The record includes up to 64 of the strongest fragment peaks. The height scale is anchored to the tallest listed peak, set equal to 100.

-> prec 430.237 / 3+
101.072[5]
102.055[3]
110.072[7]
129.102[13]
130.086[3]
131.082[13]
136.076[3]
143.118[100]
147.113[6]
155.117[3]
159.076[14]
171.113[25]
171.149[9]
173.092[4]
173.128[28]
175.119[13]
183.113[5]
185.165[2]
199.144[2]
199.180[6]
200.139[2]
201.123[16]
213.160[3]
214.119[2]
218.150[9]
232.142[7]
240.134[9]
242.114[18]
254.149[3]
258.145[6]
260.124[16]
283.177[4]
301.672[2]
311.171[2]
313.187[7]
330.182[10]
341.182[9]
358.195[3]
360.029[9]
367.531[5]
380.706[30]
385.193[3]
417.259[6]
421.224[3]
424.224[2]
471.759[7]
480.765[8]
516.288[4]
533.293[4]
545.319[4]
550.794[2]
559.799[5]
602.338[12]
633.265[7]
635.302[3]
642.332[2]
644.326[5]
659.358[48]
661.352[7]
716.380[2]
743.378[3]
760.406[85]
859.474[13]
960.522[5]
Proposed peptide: GLSATVTGGQK[+57.0215]GR
Certainty: 90%
Next best: none found
Calculated mass: 1287.6895 Da
Intensity explained: 78%
Backbone bonds with an ion: 11 of 12
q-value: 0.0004
Species: Mus musculus
Neutral mass: 1287.689 Da
Order taken from the database: G1-L2
Fragment matches:
- y1, 175.119
- y2, 232.142
- y3, 417.259
- y4, 545.319
- y5, 602.338
- y5^2, 301.672
- y6, 659.358
- y6^2, 330.182
- y7, 760.406
- y7^2, 380.706
- y8, 859.474
- y9, 960.522
- y9^2, 480.765
- y10^2, 516.288
- y11^2, 559.799
- b2, 171.113
- b3, 258.145
- y6-NH3, 642.332
- y7-NH3, 743.378
- y9-H2O^2, 471.759
- y11-H2O^2, 550.794
- b3-H2O, 240.134
- b4-H2O, 311.171
- a2, 143.118
- int. SA-CO, 131.082
- int. SA, 159.076
- int. AT, 173.092
- int. LS-CO, 173.128
- int. LS-H2O, 183.113
- int. LS, 201.123
- int. SAT-H2O, 242.114
- int. SAT, 260.124
- Imm-Q, 101.072

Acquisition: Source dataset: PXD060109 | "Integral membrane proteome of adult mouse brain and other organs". The sample originates from Mus musculus. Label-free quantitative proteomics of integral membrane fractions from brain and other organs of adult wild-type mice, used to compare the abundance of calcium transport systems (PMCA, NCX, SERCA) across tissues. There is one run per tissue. Experimental condition: genotype: wild type; material: forebrain; extract: integral membrane fraction (carbonate-extracted); time: adult. Proteins were digested with trypsin.